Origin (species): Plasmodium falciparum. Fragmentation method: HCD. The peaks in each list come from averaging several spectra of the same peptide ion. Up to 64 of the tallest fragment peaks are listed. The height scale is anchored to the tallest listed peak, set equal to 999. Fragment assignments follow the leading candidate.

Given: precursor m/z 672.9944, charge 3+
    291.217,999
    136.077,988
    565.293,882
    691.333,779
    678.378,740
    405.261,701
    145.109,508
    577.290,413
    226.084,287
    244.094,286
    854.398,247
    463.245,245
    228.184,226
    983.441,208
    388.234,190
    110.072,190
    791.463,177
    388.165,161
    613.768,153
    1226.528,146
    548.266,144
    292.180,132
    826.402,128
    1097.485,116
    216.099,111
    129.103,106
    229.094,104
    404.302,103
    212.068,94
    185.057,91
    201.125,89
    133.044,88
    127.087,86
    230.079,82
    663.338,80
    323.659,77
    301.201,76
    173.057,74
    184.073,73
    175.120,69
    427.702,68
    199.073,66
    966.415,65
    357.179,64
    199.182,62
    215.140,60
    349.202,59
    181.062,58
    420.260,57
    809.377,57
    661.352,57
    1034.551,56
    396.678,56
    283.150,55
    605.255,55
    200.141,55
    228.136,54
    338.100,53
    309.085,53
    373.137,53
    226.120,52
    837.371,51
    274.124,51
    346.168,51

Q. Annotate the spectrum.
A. imm C(cam) 133.044 | imm Y 136.077 | tag ion 145.109 | int EN-28 216.099 | int EN-18 226.084 | int NN 229.094 | int EN 244.094 | int LC(+57.02) 274.124 | y3^2 283.150 | y1 291.217 | b1 292.180 | b2 349.202 | int NEI 357.179 | int ENE 373.137 | int LC(+57.02)N 388.165 | y2-17 388.234 | y2 405.261 | b3 463.245 | y3-17 548.266 | y3 565.293 | b4 577.290 | y4-17 661.352 | a5 663.338 | y4 678.378 | b5 691.333 | y5 791.463 | a6 826.402 | b6-17 837.371 | b6 854.398 | b7-17 966.415 | b7 983.441 | y7 1034.551 | b8 1097.485 | b9 1226.528

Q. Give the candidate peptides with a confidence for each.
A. (+144.10)-FGNNNYENEILC(+57.02)NK(+144.10)
Conf.: 99%

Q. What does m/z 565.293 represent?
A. The ion y3 accounts for m/z 565.293: the last 3 residues (CNK), charge 1+.

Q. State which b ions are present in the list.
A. b1, b2, b3, b4, b5, b6, b7, b8 and b9.

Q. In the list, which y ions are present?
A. y1, y2, y3, y4, y5 and y7.